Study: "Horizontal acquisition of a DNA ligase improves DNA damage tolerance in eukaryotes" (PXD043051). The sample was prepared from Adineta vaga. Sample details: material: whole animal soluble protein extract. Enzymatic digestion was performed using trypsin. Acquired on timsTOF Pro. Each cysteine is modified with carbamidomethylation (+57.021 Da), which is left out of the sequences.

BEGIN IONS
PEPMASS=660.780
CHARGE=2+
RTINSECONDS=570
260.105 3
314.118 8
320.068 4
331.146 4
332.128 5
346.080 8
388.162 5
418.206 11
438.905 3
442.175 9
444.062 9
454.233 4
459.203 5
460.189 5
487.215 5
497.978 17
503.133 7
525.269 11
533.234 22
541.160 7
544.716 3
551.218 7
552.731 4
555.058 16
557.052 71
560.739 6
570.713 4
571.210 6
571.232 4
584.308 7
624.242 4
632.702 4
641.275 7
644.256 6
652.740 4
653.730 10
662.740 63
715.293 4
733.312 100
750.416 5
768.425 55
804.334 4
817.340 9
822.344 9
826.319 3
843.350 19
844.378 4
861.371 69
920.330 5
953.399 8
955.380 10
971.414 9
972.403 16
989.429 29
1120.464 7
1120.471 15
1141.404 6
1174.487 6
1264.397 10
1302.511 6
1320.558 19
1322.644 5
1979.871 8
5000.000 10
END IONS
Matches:
  EAMQQAEDENR	very high, 99%
Bond coverage: 6 of 10 | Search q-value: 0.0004 | Neutral mass: 1319.545 Da | Residues whose order the peaks leave open: E1-A2, A6-E7, E9-R11
Marked peaks:
* 260.105 = internal MQ
* 314.118 = b3-H2O
* 331.146 = internal AMQ
* 332.128 = b3
* 418.206 = y3
* 442.175 = b4-H2O
* 459.203 = internal AMQQ
* 460.189 = b4
* 533.234 = y4
* 560.739 = y9^2
* 641.275 = b6-H2O
* 733.312 = y6
* 861.371 = y7
* 971.414 = y8-H2O
* 972.403 = y8-NH3
* 989.429 = y8
* 1120.471 = y9
* 1174.487 = y10-NH3
* 1320.558 = prec